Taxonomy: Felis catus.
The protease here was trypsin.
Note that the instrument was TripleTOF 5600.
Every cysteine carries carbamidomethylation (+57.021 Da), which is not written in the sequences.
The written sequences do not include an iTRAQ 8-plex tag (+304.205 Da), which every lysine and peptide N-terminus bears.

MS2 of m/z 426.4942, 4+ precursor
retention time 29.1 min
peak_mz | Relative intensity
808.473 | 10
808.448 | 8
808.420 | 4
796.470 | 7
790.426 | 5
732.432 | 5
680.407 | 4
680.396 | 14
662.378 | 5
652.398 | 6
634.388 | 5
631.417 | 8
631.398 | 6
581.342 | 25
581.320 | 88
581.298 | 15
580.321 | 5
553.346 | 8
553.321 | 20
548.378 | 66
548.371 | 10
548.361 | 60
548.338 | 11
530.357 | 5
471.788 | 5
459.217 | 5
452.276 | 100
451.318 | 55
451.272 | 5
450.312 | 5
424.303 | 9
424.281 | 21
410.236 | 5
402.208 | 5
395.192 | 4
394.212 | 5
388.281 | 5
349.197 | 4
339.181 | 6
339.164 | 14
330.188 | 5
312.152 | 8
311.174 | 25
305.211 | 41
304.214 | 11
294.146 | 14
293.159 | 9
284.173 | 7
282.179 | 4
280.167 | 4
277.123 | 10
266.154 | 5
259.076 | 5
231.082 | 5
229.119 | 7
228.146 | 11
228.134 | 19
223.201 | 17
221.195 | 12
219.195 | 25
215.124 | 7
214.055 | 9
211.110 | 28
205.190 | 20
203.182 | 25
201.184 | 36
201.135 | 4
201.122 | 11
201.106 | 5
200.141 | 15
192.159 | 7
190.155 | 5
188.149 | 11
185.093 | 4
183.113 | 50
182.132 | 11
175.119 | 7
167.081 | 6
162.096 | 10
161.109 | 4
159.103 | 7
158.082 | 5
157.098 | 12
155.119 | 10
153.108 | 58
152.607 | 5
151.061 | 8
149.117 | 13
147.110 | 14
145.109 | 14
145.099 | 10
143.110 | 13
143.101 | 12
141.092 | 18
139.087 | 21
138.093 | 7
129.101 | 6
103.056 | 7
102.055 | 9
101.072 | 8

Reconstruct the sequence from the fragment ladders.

Neutral mass 1701.948 Da (precursor m/z 426.4942, 4+).

y series, C-terminal end first, starting from the mass of water plus a proton (19.018):
y1 451.318: +432.300 = K(+304.21)
y2 548.371: +97.053 = P
y4 796.470: +248.099 = maybe F + T, or M(+15.99) + T; order not shown
Final y -> MH+: 906.48 = an open gap

b series, N-terminal residue first, counted from a proton (1.007):
b1 452.276: +451.269 = F with the terminal +304.21
b2 581.320: +129.044 = E
b3 680.396: +99.076 = V
b4 808.448: +128.052 = Q

From b 808.448, y 796.470 and the neutral mass: 99.04 = V

Combined: FEVQV(248.099 Da)PK. These steps give only the mass of each gap.

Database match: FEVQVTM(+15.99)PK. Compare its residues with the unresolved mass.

248.099 Da is TM(+15.99), whose residues add up to 248.083.
Calculated mass 1701.959 Da; observed 1701.948 Da.

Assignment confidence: firm, 99%
Interpreted peaks: [(452.276, "b1"), (581.320, "b2"), (451.318, "y1"), (305.211, "tag ion"), (424.281, "a1"), (553.321, "a2"), (680.396, "b3"), (548.371, "y2"), (102.055, "E immonium"), (101.072, "Q immonium"), (808.448, "b4"), (796.470, "y4"), (652.398, "a3"), (530.357, "y2-H2O"), (662.378, "b3-H2O"), (790.426, "b4-H2O")]